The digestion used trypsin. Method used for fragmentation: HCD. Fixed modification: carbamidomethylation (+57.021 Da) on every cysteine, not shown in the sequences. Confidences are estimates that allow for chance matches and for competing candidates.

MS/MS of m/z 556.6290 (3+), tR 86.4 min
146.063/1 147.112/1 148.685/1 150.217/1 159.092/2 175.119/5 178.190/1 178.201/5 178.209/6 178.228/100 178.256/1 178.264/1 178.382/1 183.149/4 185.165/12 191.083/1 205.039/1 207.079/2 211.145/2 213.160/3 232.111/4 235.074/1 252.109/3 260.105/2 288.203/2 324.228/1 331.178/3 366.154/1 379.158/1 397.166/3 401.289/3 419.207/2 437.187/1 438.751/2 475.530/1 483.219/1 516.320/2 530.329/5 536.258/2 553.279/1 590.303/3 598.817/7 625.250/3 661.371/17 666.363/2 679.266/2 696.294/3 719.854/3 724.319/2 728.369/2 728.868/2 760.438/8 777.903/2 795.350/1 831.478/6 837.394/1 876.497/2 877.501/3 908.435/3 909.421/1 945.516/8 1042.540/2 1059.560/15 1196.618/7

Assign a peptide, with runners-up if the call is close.
IVCVHNNAVMELLR
Assignment confidence: high

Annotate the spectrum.
y1 175.119, a2 185.165, b2 213.160, y2 288.203, int HNN 366.154, int CVH 397.166, y3 401.289, b7^2+ 419.207, int HNNA 437.187, y4 530.329, y10-NH3^2+ 590.303, y10^2+ 598.817, y5 661.371, y12-NH3^2+ 719.854, y12^2+ 728.369, y12^2+ isotope 728.868, y6 760.438, y13^2+ 777.903, y7 831.478, b7 837.394, b8 908.435, y8 945.516, y9-NH3 1042.540, y9 1059.560, y10 1196.618

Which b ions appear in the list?
b2, b7 and b8.